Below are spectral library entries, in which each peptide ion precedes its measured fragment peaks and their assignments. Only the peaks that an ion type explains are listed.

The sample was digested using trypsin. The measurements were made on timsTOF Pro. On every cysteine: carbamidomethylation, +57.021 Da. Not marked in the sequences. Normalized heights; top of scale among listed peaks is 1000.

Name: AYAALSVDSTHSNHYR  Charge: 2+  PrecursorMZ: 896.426
    338.18: 16 <y2+>
    490.26: 46 <b5+>
    559.29: 24 <b6-H2O+>
    651.79: 18 <y11++>
    658.35: 16 <b7-H2O+>
    676.31: 21 <y5+>
    708.34: 48 <y12++>
    779.36: 22 <y14++>
    813.38: 11 <y6+>
    860.90: 17 <y15++>
    914.42: 14 <y7+>
    1001.46: 17 <y8+>
    1098.45: 10 <y9-H2O+>
    1116.48: 76 <y9+>
    1215.56: 25 <y10+>
    1302.58: 67 <y11+>
    1791.83: 1000 <precursor+>
Match confidence: confident, 99%

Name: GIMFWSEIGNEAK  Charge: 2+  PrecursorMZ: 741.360
    302.15: 43 <b3+>
    334.15: 44 <int. FW>
    403.16: 21 <int. WSE>
    421.18: 23 <int. FWS>
    444.21: 26 <y4-NH3+>
    449.22: 59 <b4+>
    465.19: 43 <int. MFW>
    508.25: 21 <y9-H2O++>
    518.25: 252 <y5+>
    607.30: 80 <a5+>
    631.34: 266 <y6+>
    635.30: 112 <b5+>
    760.38: 246 <y7+>
    829.40: 27 <y8-H2O+>
    830.40: 49 <y8-NH3+>
    847.41: 1000 <y8+>
    1016.46: 36 <y9-NH3+>
    1033.49: 940 <y9+>
    1180.56: 394 <y10+>
    1293.57: 34 <y11-H2O+>
    1311.60: 123 <y11+>
Match confidence: confident, 99%